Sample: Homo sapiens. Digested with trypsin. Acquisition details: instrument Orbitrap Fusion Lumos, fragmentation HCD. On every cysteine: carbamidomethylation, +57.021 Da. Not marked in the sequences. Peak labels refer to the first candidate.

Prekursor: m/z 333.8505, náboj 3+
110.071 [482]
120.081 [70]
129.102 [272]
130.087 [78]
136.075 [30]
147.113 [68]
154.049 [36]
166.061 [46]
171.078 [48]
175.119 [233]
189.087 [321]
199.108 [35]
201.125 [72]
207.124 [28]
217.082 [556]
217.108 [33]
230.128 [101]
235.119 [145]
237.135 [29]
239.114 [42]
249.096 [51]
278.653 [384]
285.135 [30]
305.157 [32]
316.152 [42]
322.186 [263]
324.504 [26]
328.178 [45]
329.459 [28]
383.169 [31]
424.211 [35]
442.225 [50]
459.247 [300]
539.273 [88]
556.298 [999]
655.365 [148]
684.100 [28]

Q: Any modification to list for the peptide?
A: None to report.

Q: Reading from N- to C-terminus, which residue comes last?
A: Residue: arginine (R).

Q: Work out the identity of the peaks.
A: y4 (556.30), int. SE (217.08), Imm-H (110.07), y4++ (278.65), int. SE-CO (189.09), y3 (459.25), y2 (322.19), y1 (175.12), y5 (655.37), int. PH (235.12), y3++ (230.13), y4-NH3 (539.27), Imm-F (120.08), p-NH3+++ (328.18), int. SEV (316.15), b2-NH3 (199.11), y2-NH3 (305.16), int. HF (285.14), int. PH-CO (207.12)

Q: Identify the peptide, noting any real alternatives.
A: KSEVPHFR
How sure: secure, 99%

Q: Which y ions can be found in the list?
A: y1, y2, y3, y4 and y5.

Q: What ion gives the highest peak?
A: For m/z 556.298, the assignment is y4: the last 4 residues (PHFR), charge 1+.

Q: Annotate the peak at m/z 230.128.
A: The peak at m/z 230.128 comes from y3++, that is, the last 3 residues (HFR), charge 2+.

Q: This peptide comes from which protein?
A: Protein PHTF2 (PHTF2, Q8N3S3), residues 599 to 606.